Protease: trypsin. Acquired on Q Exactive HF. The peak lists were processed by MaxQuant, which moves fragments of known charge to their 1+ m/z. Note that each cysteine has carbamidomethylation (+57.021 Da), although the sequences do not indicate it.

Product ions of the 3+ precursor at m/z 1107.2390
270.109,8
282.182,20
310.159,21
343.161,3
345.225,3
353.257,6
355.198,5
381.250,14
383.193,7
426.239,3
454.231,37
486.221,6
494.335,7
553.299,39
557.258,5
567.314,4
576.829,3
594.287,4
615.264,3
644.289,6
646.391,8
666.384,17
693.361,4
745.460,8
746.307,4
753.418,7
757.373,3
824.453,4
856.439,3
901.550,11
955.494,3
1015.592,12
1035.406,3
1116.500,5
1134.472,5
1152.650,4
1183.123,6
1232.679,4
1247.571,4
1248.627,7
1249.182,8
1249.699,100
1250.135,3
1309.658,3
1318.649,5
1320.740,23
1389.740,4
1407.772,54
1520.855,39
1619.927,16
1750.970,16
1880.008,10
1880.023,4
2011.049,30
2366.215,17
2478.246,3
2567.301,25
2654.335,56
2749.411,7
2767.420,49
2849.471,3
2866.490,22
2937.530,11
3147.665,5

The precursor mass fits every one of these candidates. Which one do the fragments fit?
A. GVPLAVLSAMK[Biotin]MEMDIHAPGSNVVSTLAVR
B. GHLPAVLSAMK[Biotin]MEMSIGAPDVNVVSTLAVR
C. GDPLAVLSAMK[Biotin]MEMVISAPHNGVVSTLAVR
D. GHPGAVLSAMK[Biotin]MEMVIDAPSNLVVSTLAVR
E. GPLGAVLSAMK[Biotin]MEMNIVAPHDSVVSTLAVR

The peptide is GDPLAVLSAMK[Biotin]MEMVISAPHNGVVSTLAVR (C).

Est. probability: 90%
Fragment ions: b3+ (270.109); internal-PLA (282.182); y3+ (345.225); a4+ (355.198); internal-PLAV (381.250); b4+ (383.193); a5+ (426.239); b5+ (454.231); internal-MK[Biotin] (486.221); internal-PLAVL (494.335); b6+ (553.299); internal-AMK[Biotin] (557.258); y11++ (576.829); internal-K[Biotin]ME (615.264); internal-SAMK[Biotin] (644.289); y6+ (646.391); b7+ (666.384); y7+ (745.460); internal-MK[Biotin]ME (746.307); b8+ (753.418); b9+ (824.453); y9+ (901.550); b10+ (955.494); y10+ (1015.592); y11+ (1152.650); y20++ (1183.123); y12-NH3+ (1232.679); y21++ (1248.627); y12+ (1249.699); b11+ (1309.658); y13+ (1320.740); y14+ (1407.772); y15+ (1520.855); y16+ (1619.927); y17+ (1750.970); y18+ (1880.008); y19+ (2011.049); y21-H2O+ (2478.246); y22+ (2567.301); y23+ (2654.335); y24-H2O+ (2749.411); y24+ (2767.420); y25-NH3+ (2849.471); y25+ (2866.490); y26+ (2937.530); y28+ (3147.665)